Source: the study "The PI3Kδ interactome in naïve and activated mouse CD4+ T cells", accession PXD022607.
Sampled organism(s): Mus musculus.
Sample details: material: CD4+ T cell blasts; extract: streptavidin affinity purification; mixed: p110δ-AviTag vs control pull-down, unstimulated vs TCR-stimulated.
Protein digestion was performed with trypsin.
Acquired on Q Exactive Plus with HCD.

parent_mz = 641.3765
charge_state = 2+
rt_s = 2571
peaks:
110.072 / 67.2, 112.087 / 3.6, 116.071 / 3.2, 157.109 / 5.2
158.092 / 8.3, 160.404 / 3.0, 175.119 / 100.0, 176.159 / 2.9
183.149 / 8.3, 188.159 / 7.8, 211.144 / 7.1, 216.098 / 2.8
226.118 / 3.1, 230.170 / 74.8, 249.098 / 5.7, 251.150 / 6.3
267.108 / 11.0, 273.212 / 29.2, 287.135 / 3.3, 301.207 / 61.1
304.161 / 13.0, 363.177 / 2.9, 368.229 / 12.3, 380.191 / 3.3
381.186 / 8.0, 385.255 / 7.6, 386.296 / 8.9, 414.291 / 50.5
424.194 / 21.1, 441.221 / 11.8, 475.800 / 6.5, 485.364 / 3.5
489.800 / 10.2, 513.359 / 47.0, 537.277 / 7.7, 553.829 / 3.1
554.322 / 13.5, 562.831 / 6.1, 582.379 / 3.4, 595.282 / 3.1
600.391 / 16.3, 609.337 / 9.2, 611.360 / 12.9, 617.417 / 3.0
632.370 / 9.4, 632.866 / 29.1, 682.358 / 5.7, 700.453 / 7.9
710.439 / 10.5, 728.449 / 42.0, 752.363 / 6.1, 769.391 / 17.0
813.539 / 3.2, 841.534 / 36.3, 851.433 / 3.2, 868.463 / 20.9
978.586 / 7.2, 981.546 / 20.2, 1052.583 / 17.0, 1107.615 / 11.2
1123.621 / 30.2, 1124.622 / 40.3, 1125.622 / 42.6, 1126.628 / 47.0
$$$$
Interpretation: [+229.1629]-ALVSQLHER
Probability correct: 99%
Mass error: -1.5 ppm | Bond coverage: 8 of 8 | Protein match: Methylcrotonoyl-CoA carboxylase beta chain, mitochondrial (Mccc2, Q3ULD5) | Neutral mass: 1280.738 Da | Residues whose order the peaks leave open: none
Peak annotations:
- 175.119: y1+
- 304.161: y2+
- 441.221: y3+
- 682.358: y5+
- 769.391: y6+
- 868.463: y7+
- 981.546: y8+
- 301.207: b1+
- 414.291: b2+
- 513.359: b3+
- 600.391: b4+
- 728.449: b5+
- 841.534: b6+
- 978.586: b7+
- 489.800: b7++
- 554.322: b8++
- 157.109: y1-H2O+
- 158.092: y1-NH3+
- 287.135: y2-NH3+
- 424.194: y3-NH3+
- 537.277: y4-NH3+
- 752.363: y6-NH3+
- 851.433: y7-NH3+
- 582.379: b4-H2O+
- 710.439: b5-H2O+
- 273.212: a1+
- 386.296: a2+
- 485.364: a3+
- 700.453: a5+
- 813.539: a6+
- 632.370: parent-H2O++
- 632.866: parent-NH3++
- 216.098: internal SQ
- 249.098: internal HE-H2O
- 251.150: internal LH
- 267.108: internal HE
- 380.191: internal LHE
- 110.072: imm H
- 112.087: imm R-NH3
- 230.170: intact tag